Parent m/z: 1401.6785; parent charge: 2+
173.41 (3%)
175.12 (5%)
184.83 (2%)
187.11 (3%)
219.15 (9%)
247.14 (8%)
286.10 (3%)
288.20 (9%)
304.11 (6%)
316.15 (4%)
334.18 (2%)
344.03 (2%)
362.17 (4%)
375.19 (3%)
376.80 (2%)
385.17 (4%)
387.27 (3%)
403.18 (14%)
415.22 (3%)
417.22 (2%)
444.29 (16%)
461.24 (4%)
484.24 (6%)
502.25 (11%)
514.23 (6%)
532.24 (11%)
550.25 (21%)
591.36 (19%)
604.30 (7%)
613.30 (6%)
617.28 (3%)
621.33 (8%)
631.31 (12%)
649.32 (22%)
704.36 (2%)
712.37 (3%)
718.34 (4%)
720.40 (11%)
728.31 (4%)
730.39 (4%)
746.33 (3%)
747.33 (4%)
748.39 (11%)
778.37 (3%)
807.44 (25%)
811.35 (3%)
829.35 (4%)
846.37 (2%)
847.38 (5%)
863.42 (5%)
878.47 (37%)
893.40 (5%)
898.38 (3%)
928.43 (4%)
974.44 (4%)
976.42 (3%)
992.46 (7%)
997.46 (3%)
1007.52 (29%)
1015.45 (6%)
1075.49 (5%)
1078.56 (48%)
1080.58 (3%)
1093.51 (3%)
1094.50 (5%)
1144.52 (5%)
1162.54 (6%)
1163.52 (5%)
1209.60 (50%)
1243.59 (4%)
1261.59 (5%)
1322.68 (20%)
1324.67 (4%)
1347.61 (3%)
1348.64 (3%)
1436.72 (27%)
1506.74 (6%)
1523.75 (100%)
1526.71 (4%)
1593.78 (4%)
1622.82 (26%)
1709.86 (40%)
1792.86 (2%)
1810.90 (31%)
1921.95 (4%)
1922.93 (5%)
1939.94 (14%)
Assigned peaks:
- y14, 1523.75
- y11, 1209.60
- y10, 1078.56
- y16, 1709.86
- y8, 878.47
- y17, 1810.90
- y9, 1007.52
- y13, 1436.72
- y15, 1622.82
- y7, 807.44
- b6, 649.32
- b5, 550.25
- y12, 1322.68
- y5, 591.36
- y4, 444.29
- y18, 1939.94
- int(VSTD), 403.18
- b6-H2O, 631.31
- b5-H2O, 532.24
- b7, 748.39
- y6, 720.40
- y2, 288.20
- a2, 219.15
- b2, 247.14
- a6, 621.33
- b9, 992.46
- y14-NH3, 1506.74
- int(STD), 304.11
- y18-NH3, 1922.93
- y1, 175.12
- b10-H2O, 1075.49
- b12-H2O, 1261.59
- b8, 863.42
- b9-H2O, 974.44
- y18-H2O, 1921.95
- int(TDVV), 415.22
- b10, 1093.51
- b13-H2O, 1348.64
- int(TSVS), 375.19
- int(STD-H2O), 286.10
- int(VS), 187.11
- y3, 387.27
- b3, 334.18
Peptide: FVSTDVVDETSVSNLMAEASEFGVIR
Probability correct: 99%
Modifications: none
Molecular formula: C121H192N30O44S
Precursor error: -0.2 ppm
Share of listed intensity explained: 80%
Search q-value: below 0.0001
From protein: 3-oxoacyl-[acyl-carrier-protein] reductase FabG (fabG1, A0A0D8FXX1)
Precursor neutral mass: 2801.342 Da
Residues the ladder does not order: F1-V2, T4-D5

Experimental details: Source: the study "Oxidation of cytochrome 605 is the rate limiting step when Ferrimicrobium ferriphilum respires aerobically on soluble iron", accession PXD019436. The origin of the sample is Ferrimicrobium acidiphilum DSM 19497. Recorded for this sample: strain: DSM 19497; material: cells. Proteolysis was carried out with trypsin. Instrument used: Orbitrap Fusion. Fragmentation used: HCD.